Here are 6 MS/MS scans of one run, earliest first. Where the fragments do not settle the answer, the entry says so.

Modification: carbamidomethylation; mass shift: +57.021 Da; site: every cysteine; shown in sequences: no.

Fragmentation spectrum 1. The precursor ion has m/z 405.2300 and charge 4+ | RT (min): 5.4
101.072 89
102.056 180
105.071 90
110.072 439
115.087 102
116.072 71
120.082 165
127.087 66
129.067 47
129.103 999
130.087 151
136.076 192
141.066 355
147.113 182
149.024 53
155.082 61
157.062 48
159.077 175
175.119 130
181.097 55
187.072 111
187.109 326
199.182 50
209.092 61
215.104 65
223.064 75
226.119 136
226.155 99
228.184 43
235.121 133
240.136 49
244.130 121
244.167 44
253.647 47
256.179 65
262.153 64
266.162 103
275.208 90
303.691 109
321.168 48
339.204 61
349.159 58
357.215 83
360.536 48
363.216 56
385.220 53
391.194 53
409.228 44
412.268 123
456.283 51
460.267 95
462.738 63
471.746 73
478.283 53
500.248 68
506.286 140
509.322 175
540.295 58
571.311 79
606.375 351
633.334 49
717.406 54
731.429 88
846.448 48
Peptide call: ADVDKIIQEPPHKK
Confidence: 0.90
Precursor mass error: +1.4 ppm
Bonds covered: 6 of 13
Protein's organism: Homo sapiens
Ion assignments:
129.103 → y1-18
110.072 → immonium H
606.375 → y5
147.113 → y1
102.056 → immonium E
509.322 → y4
159.077 → a2
130.087 → y1-17
412.268 → y3
187.072 → b2
303.691 → y5^2
460.267 → internal PPHK
275.208 → y2
101.072 → immonium Q
357.215 → internal DKI
363.216 → internal PHK
717.406 → y6-18
456.283 → internal VDKI
846.448 → y7-17

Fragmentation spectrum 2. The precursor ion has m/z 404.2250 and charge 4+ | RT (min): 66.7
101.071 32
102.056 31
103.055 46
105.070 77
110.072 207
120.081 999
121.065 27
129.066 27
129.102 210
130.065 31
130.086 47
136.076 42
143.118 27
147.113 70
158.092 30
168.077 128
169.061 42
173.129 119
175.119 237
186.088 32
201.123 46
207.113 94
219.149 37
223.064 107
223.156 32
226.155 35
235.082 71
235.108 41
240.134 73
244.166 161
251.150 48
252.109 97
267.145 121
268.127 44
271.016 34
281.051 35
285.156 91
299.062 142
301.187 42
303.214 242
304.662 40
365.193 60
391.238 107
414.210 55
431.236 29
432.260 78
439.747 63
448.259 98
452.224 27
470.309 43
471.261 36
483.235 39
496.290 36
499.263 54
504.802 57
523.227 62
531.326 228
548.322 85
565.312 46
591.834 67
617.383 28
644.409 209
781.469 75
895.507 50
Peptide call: QGVFSSLNHIVEKR
Confidence: 0.99
Precursor mass error: +1.5 ppm
Bonds covered: 12 of 13
Protein's organism: Homo sapiens
Ion assignments:
120.081 → immonium F
303.214 → y2
175.119 → y1
531.326 → y4
644.409 → y5
110.072 → immonium H
168.077 → b2-18
267.145 → b3-18
173.129 → internal SL-28
391.238 → y6^2
448.259 → y7^2
252.109 → internal NH
207.113 → internal FS-28
285.156 → b3
548.322 → y9^2
432.260 → y3
781.469 → y6
591.834 → y10^2
439.747 → y7-17^2
365.193 → internal LNH
504.802 → y8^2
414.210 → b4-18
895.507 → y7
251.150 → internal HI
201.123 → internal SL
268.127 → b3-17
169.061 → b2-17
235.108 → internal FS
496.290 → y8-17^2
223.156 → internal HI-28
186.088 → b2
101.071 → a1
102.056 → immonium E
158.092 → a2
452.224 → internal SLNH

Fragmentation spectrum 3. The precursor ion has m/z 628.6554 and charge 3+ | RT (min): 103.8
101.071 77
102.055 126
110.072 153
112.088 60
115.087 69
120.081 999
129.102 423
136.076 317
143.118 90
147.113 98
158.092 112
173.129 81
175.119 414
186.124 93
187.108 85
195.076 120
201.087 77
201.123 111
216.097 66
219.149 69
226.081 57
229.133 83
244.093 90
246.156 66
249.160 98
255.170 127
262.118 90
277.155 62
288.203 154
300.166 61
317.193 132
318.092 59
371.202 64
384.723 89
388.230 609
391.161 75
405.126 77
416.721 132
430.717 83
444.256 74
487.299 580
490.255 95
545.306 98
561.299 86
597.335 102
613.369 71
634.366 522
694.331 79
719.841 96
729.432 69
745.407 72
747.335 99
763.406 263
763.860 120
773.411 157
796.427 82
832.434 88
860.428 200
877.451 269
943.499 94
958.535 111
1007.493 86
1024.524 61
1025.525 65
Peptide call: M(ox)KDREALFNEFVAAAR
Confidence: 0.98
Precursor mass error: +4.5 ppm
Bonds covered: 10 of 15
Protein's organism: Homo sapiens
Ion assignments:
120.081 → immonium F
388.230 → y4
487.299 → y5
634.366 → y6
175.119 → y1
877.451 → y8
763.406 → y7
860.428 → b7
317.193 → y3
102.055 → immonium E
158.092 → y1-17
943.499 → b8-64
244.093 → internal NE
262.118 → internal FN
832.434 → a7
1007.493 → b8
430.717 → b7^2
796.427 → b7-64
201.087 → internal EA
391.161 → b3
216.097 → internal NE-28
246.156 → y2
1025.525 → y9 13C
371.202 → y4-17
1024.524 → y9
300.166 → y3-17
112.088 → immonium R-17
226.081 → internal NE-18

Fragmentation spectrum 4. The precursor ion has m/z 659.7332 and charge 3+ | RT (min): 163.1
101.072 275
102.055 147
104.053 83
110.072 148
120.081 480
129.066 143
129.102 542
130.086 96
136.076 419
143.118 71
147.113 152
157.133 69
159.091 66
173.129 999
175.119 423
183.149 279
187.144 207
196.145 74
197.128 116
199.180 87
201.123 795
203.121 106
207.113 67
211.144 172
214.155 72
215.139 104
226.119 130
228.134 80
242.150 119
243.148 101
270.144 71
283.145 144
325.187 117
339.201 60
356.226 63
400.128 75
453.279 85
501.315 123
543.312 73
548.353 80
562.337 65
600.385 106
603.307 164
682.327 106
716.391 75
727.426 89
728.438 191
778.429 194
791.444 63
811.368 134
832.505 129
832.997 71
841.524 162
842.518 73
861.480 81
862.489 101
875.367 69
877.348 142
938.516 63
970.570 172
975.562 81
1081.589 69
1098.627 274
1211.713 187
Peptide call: TVIPINKLQELQVNLVR
Confidence: 0.99
Precursor mass error: -0.2 ppm
Bonds covered: 11 of 16
Protein's organism: Homo sapiens
Ion assignments:
173.129 → a2
201.123 → b2
175.119 → y1
101.072 → immonium Q
1098.627 → y9
728.438 → y6
1211.713 → y10
970.570 → y8
841.524 → y7
102.055 → immonium E
832.505 → y14^2
501.315 → y4
325.187 → internal PIN
600.385 → y5
727.426 → y12^2

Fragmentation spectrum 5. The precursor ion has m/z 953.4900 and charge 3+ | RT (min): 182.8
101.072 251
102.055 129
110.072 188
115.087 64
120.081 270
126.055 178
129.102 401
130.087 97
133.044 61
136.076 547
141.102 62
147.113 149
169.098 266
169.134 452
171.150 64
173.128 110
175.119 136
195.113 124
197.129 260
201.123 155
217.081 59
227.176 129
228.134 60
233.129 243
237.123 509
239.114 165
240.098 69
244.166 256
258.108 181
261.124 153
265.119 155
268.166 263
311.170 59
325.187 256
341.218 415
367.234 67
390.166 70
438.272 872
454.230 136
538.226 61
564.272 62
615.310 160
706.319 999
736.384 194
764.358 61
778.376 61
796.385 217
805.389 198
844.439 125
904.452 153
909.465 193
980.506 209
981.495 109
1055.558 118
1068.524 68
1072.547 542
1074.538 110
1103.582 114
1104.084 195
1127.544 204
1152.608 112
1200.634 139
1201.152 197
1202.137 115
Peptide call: THLSEEVLAM(ox)LSASSTLPAVVPAGCSSK
Confidence: 0.90
Precursor mass error: +9.8 ppm
Bonds covered: 11 of 27
Protein's organism: Homo sapiens
Ion assignments:
706.319 → y7
1072.547 → y11
129.102 → y1-18
268.166 → internal PAV
325.187 → internal VPAG
796.385 → b7
980.506 → b9
1127.544 → b10
805.389 → y8
909.465 → b8
110.072 → immonium H
239.114 → b2
904.452 → y9
147.113 → y1
102.055 → immonium E
130.087 → y1-17
367.234 → internal PAVV
564.272 → b10^2
538.226 → y5
778.376 → b7-18
133.044 → immonium C(cam)

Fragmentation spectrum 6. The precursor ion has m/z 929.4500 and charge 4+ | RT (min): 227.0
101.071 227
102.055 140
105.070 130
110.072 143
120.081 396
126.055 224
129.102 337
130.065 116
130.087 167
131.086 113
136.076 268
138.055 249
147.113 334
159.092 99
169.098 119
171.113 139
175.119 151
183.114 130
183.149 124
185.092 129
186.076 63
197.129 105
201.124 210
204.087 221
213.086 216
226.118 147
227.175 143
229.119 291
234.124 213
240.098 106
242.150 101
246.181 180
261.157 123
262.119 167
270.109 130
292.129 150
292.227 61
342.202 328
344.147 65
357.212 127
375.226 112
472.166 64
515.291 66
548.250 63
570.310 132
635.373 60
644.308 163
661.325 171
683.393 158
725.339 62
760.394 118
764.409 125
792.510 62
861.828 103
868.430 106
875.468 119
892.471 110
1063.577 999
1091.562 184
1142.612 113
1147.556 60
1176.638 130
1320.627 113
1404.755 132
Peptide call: NFTQGLVEDAPDGSDASQLLHQ(deam)AEVAQQEFLEVK
Confidence: 0.45
Could also be: NFTQGLVEDAPDGSDASQ(deam)LLHQAEVAQQEFLEVK (confidence 0.40)
Protein's organism: Homo sapiens
Ion assignments, taking the likeliest candidate:
120.081 → immonium F
129.102 → y1-18
147.113 → y1
342.202 → internal LVE
101.071 → immonium Q
234.124 → a2
1091.562 → y9
246.181 → y2
661.325 → b6
130.087 → y1-17
262.119 → b2
644.308 → b6-17
110.072 → immonium H
102.055 → immonium E
270.109 → internal PDG
357.212 → y3-18
764.409 → y6
875.468 → y7-17
760.394 → b7
1320.627 → y24^2
375.226 → y3
892.471 → y7
472.166 → internal PDGSD
548.250 → b5
635.373 → y5

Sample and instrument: The sample was prepared from Homo sapiens. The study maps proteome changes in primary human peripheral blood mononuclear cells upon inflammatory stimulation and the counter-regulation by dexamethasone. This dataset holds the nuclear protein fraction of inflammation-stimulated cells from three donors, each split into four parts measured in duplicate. Recorded for this sample: material: peripheral blood mononuclear cells; treatment: inflammatory stimulation; extract: nuclear proteins; method: Q Exactive LC-MS/MS. For digestion, trypsin was used. Fragmentation technique: HCD.